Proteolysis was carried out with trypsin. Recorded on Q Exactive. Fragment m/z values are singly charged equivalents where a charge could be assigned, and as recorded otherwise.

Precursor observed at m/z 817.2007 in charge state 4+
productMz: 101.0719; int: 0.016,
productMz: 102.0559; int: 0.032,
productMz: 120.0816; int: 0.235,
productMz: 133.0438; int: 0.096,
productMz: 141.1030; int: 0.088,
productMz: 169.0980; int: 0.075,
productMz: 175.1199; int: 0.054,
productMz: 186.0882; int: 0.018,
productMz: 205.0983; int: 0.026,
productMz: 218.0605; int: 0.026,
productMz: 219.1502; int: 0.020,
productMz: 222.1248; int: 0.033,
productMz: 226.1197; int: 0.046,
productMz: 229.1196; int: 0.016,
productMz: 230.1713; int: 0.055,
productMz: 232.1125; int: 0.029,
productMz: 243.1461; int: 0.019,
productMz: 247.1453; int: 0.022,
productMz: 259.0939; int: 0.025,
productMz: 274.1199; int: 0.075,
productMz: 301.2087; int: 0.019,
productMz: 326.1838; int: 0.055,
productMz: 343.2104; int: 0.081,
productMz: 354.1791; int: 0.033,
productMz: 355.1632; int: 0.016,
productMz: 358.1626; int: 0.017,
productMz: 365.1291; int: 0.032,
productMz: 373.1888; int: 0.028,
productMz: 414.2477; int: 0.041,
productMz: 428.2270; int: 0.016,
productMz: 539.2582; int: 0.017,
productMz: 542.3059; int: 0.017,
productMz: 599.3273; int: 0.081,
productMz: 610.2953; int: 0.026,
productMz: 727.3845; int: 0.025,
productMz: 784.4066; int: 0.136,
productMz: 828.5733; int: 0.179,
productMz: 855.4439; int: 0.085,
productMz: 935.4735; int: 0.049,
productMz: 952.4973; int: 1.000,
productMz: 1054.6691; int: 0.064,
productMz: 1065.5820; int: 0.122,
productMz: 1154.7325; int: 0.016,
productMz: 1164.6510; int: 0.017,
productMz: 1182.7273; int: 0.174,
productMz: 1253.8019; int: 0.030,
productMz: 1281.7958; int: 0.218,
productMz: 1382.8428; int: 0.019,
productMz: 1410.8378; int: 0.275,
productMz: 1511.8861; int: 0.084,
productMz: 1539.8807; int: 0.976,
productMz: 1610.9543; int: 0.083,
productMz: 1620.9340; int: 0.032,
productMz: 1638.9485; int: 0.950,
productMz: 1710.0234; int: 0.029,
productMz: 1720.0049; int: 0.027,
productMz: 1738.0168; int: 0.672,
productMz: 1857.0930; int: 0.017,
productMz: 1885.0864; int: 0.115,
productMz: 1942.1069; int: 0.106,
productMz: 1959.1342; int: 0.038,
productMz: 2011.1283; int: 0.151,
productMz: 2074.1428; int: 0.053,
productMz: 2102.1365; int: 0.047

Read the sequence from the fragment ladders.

The precursor's neutral mass is 3264.774 Da, given m/z 817.2007 and charge 4+.

The y ladder begins at 19.018 (water plus a proton) and is read from the C-terminus:
y1 175.1199: +156.1021 = R
y3 343.2104: +168.0905 = maybe A + P; order not shown
y4 414.2477: +71.0373 = A
y5 542.3059: +128.0582 = Q
y6 599.3273: +57.0214 = G
y7 727.3845: +128.0572 = Q
y8 784.4066: +57.0221 = G
y9 855.4439: +71.0373 = A
y10 952.4973: +97.0534 = P
y11 1065.5820: +113.0847 = L/I
y12 1164.6510: +99.0690 = V
What remains between the final y ion and the whole peptide (MH+)? 2101.13 = a gap (residues unknown)

b series | from N-terminus | start H+ (1.007):
b1 301.2087: +300.2014 = A with the terminal +229.16
b? 828.5733: +527.3646 = a gap (residues unknown)
b? 1054.6691: +226.0958 = maybe E + P; order not shown
b? 1182.7273: +128.0582 = Q
b? 1281.7958: +99.0685 = V
b? 1410.8378: +129.0420 = E
b? 1539.8807: +129.0429 = E
b? 1638.9485: +99.0678 = V
b? 1738.0168: +99.0683 = V
b? 1885.0864: +147.0696 = F
b? 1942.1069: +57.0205 = G
b? 2102.1365: +160.0296 = C(+57.02)

Putting the steps together: [TMT6plex]-A<527.3646><226.0958>QVEEVVFGC[Carbamidomethyl]VLPAGQGQA<168.0905>R. This is not a full sequence. Each L may be isoleucine.

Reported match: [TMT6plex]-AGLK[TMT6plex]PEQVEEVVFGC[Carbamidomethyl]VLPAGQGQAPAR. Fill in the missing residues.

527.3646 Da is GLK[TMT6plex], whose residues add up to 527.363.
226.0958 Da is PE, whose residues add up to 226.095.
168.0905 Da is PA, whose residues add up to 168.090.
The whole peptide comes to 3264.769 Da, against 3264.774 measured.

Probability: 0.99
Peak labels: 101.0719 (immonium Q) | 102.0559 (immonium E) | 120.0816 (immonium F) | 133.0438 (immonium C(cam)) | 141.1030 (PA-CO internal) | 169.0980 (PA internal) | 175.1199 (y1) | 186.0882 (GQ internal) | 205.0983 (FG internal) | 218.0605 (GC[Carbamidomethyl] internal) | 219.1502 (VF-CO internal) | 226.1197 (PAG internal) | 229.1196 (VE internal) | 230.1713 (cleaved tag) | 247.1453 (VF internal) | 259.0939 (EE internal) | 301.2087 (b1) | 326.1838 (y3-NH3) | 343.2104 (y3) | 354.1791 (PAGQ internal) | 355.1632 (PEQ internal) | 358.1626 (VEE internal) | 365.1291 (FGC[Carbamidomethyl] internal) | 373.1888 (C[Carbamidomethyl]VL internal) | 414.2477 (y4) | 428.2270 (y9^2+) | 539.2582 (PAGQGQ internal) | 542.3059 (y5) | 599.3273 (y6) | 727.3845 (y7) | 784.4066 (y8) | 828.5733 (b4) | 855.4439 (y9) | 935.4735 (y10-NH3) | 952.4973 (y10) | 1054.6691 (b6) | 1065.5820 (y11) | 1154.7325 (a7) | 1164.6510 (y12) | 1182.7273 (b7) | 1253.8019 (a8) | 1281.7958 (b8) | 1382.8428 (a9) | 1410.8378 (b9) | 1511.8861 (a10) | 1539.8807 (b10) | 1610.9543 (a11) | 1620.9340 (b11-H2O) | 1638.9485 (b11) | 1710.0234 (a12) | 1720.0049 (b12-H2O) | 1738.0168 (b12) | 1857.0930 (a13) | 1885.0864 (b13) | 1942.1069 (b14) | 2074.1428 (a15) | 2102.1365 (b15)